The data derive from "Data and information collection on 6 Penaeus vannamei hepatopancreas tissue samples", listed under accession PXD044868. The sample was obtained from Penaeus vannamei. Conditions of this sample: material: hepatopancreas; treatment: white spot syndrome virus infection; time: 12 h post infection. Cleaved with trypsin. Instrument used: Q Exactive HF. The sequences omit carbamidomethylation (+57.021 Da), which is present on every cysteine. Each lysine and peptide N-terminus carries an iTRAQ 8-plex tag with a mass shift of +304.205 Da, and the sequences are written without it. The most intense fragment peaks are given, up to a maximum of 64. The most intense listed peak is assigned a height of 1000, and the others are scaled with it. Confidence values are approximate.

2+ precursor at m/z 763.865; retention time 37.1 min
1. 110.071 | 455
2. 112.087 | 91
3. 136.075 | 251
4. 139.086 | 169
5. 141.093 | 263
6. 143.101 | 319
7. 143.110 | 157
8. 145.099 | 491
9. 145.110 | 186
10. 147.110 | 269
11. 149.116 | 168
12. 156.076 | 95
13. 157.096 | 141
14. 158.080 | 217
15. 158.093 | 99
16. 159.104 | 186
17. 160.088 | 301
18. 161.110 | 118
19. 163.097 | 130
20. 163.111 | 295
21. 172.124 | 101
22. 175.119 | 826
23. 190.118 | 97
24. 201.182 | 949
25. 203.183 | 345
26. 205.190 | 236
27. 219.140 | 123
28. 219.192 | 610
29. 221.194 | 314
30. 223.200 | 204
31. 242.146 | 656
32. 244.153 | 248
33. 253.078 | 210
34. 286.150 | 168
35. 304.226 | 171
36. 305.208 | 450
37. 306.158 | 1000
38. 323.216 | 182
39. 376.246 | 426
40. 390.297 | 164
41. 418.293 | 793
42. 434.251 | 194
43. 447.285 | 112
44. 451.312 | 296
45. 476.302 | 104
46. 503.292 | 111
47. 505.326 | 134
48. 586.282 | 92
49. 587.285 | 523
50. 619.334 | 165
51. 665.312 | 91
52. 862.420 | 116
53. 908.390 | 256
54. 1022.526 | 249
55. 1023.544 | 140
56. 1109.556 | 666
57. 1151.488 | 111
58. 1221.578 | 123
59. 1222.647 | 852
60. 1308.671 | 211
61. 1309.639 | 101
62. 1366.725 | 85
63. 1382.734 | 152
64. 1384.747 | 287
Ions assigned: 175.119 y1 +R, 306.158 y2 +M, 665.312 y5 +PFD, 908.390 y7 +EN, 1151.488 y10 +AGN(deam), 376.246 b1 +A, 447.285 b2 +A, 619.334 b4 +GN(deam), 862.420 b6 +EN, 1221.578 b9 +PFD, 158.093 y1-NH3, 112.087 immonium R-NH3
ID: AAGN(deam)ENPFDMR (0.98)
Calculated monoisotopic mass: 1525.7138 Da
Backbone bonds with an ion: 6 of 10
Order taken from the database: G3-N4, E5-N6, P7-D9